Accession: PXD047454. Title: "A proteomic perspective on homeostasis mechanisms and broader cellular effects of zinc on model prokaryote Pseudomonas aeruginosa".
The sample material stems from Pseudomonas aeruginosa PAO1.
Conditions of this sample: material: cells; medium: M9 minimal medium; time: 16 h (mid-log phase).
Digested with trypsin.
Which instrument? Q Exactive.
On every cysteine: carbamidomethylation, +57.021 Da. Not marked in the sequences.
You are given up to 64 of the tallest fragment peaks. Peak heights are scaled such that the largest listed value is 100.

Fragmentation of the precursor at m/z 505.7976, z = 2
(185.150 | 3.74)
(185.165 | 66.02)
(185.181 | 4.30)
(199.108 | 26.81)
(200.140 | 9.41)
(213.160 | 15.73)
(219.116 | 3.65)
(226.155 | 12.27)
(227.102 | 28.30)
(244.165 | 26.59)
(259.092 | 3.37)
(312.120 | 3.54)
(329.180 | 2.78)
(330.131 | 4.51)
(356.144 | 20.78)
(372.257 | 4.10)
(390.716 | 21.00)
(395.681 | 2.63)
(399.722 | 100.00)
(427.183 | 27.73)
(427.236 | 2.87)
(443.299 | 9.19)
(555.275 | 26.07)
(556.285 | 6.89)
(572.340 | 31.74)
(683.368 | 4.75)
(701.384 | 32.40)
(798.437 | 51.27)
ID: LVPEEAKPK
Certainty: 99%
Formula: C46H79N11O14 | Theoretical neutral mass: 1009.5808 Da | Error: -0.1 ppm | Matched intensity: 96% | Bond coverage: 6 of 8 | Observed mass: 1009.581 Da | Stretches of unproven order: L1-V2, P8-K9
Matched peaks: 399.722: y7^2+, 185.165: a2, 798.437: y7, 701.384: y6, 572.340: y5, 227.102: internal PE, 427.183: internal PEEA, 199.108: internal PE-CO, 244.165: y2, 555.275: internal PEEAK, 390.716: y7-H2O^2+, 356.144: internal PEE, 213.160: b2, 226.155: y2-H2O, 200.140: internal AK, 443.299: y4, 683.368: y6-H2O, 330.131: internal EEA, 372.257: y3, 312.120: internal EEA-H2O, 259.092: internal EE, 329.180: internal EAK